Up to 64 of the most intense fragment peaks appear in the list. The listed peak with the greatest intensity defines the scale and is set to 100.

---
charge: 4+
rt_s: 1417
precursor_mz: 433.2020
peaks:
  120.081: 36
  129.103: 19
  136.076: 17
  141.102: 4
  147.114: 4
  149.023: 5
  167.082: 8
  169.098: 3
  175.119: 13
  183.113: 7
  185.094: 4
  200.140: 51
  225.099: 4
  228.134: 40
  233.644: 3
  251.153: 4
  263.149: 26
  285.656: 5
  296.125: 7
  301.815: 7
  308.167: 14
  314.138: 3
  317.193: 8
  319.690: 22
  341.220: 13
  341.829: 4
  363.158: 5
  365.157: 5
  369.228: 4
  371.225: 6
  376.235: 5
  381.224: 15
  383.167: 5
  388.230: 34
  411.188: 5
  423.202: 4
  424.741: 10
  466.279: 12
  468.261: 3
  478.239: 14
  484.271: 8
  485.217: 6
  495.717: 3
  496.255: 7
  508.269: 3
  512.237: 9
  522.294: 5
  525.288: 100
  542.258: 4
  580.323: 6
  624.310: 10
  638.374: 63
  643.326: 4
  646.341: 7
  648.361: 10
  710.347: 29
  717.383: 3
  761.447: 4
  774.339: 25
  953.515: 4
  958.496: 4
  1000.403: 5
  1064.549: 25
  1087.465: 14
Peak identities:
120.08 → imm F
175.12 → y1
363.16 → y9+++
365.16 → b4-H2O
383.17 → b4
478.24 → b5-H2O
495.72 → y8++
496.26 → b5
643.33 → b6
774.34 → y6
1087.47 → y9
Possible peptides:
  ASHSLFPSEPAHM[Oxidation]M[Oxidation]R (strong, 90%)
Mods: oxidation on M13 and oxidation on M14 | Error: +4.4 ppm | Share of listed intensity explained: 16% | Bonds covered: 6 of 14 | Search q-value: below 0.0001 | Neutral mass: 1728.779 Da | Order taken from the database: A1-S4, S8-E9, P10-M14

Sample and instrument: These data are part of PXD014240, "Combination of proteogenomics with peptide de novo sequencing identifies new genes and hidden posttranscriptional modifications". Sample origin: Sordaria macrospora. For digestion, trypsin was used.